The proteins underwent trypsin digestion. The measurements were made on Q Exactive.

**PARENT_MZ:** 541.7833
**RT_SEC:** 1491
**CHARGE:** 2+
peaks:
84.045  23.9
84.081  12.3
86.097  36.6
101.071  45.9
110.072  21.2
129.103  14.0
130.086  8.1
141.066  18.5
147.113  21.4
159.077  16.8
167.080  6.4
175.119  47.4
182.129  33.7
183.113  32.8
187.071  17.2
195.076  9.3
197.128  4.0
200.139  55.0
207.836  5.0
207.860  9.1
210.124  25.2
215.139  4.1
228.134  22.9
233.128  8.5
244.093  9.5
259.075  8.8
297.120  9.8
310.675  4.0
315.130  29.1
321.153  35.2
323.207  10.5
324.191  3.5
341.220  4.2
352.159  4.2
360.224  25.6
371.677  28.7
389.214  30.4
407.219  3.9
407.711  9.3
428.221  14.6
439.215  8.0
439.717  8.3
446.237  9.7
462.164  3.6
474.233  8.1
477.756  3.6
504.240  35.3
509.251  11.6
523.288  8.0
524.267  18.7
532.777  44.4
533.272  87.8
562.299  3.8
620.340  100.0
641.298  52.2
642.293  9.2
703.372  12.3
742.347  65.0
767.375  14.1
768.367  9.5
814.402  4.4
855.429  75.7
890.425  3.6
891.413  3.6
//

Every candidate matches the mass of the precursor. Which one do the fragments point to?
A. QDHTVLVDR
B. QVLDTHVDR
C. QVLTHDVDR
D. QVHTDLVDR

Choice C (QVLTHDVDR).

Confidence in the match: near certain, 99%
What each peak is: 533.27 prec-NH3 2+ | 855.43 y(7) | 742.35 y(6) | 200.14 a(2) | 641.30 y(5) | 175.12 y(1) | 101.07 a(1) | 532.78 prec-H2O 2+ | 86.10 immonium L/I | 504.24 y(4) | 321.15 y(5) 2+ | 389.21 y(3) | 371.68 y(6) 2+ | 210.12 b(2)-H2O | 84.05 immonium Q-NH3 | 228.13 b(2) | 110.07 immonium H | 428.22 y(7) 2+ | 323.21 b(3)-H2O | 341.22 b(3) | 352.16 internal HDV | 215.14 internal LT | 197.13 internal LT-H2O | 562.30 b(5)-NH3 | 477.76 y(8) 2+ | 891.41 b(8)-NH3 | 324.19 b(3)-NH3